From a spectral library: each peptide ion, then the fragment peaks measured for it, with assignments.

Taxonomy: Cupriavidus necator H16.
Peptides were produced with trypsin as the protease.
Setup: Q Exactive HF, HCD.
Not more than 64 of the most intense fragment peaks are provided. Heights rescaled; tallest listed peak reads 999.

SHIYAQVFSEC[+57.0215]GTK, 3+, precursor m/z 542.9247
> 120.08 999 immonium F
> 681.29 832 y6
> 828.36 740 y7
> 700.34 562 b6
> 572.28 438 b5
> 338.18 398 b3
> 225.10 298 b2
> 465.21 259 y4
> 501.25 235 b4
> 589.31 226
> 594.26 208 y5
> 799.41 183 b7
> 927.42 158 y8
> 826.37 141
> 708.39 140
> 136.08 134 immonium Y
> 807.46 123
> 865.43 118
> 129.10 118 y1-H2O
> 305.18 112 y3
> 138.06 103
> 259.08 103
> 810.35 100 y7-H2O
> 637.36 98
> 147.11 90 y1
> 175.12 90
> 566.31 90
> 707.38 86
> 129.07 83
> 672.35 80 a6
> 358.14 74
> 636.36 73
> 209.68 73
> 565.31 71
> 233.16 70
> 183.11 69
> 350.67 65 b6²⁺
> 207.11 64 int. YA-CO
> 510.25 63
> 646.32 62
> 243.15 59
> 414.68 58 y7²⁺
> 373.22 57
> 235.11 56 int. YA
> 201.12 56
> 319.11 55 int. C[+57.0215]GT
> 796.42 54
> 277.09 51
> 663.27 50 y6-H2O
> 691.39 50
> 630.34 49
> 159.08 48 int. GT
> 159.09 48
> 454.23 48
> 130.09 47 y1-NH3
> 782.38 47 b7-NH3
> 806.45 46
> 219.15 46
> 196.06 46
> 249.16 44
> 133.04 44 immonium C(cam)
> 173.13 44
> 334.11 43
> 683.28 43
Est. probability: 0.99